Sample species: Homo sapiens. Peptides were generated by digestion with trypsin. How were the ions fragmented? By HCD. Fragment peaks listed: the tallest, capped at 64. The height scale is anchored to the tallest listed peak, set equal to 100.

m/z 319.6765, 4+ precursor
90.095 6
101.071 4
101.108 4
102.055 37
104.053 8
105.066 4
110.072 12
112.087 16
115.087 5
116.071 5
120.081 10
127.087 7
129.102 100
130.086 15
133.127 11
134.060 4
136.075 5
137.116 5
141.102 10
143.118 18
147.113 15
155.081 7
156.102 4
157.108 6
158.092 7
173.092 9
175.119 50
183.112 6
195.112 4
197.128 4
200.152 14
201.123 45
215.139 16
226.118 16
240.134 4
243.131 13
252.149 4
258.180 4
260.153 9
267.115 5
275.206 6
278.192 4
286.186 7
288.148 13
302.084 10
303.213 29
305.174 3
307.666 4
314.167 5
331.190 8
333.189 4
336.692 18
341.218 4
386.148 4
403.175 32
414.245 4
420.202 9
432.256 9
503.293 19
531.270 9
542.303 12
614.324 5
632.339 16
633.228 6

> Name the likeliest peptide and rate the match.
RMDKLEAEKR, probability 99%

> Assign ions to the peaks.
y1 at 175.119 | Imm-E at 102.055 | b3 at 403.175 | y2 at 303.213 | y4 at 503.293 | y5 at 632.339 | Imm-R-17 at 112.087 | b2 at 288.148 | y3 at 432.256 | a2 at 260.153 | b4 at 531.270 | Imm-M at 104.053 | y1-17 at 158.092 | y2-17 at 286.186 | y1-18 at 157.108 | y5-18 at 614.324 | b5-17(2+) at 314.167 | y5-18(2+) at 307.666 | Imm-K at 101.108 | b3-17 at 386.148 | y4(2+) at 252.149 | y3-18 at 414.245

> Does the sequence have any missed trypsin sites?
3, on the C-terminal side of R1, K4 and K9.

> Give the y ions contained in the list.
y1, y2, y3, y4 and y5.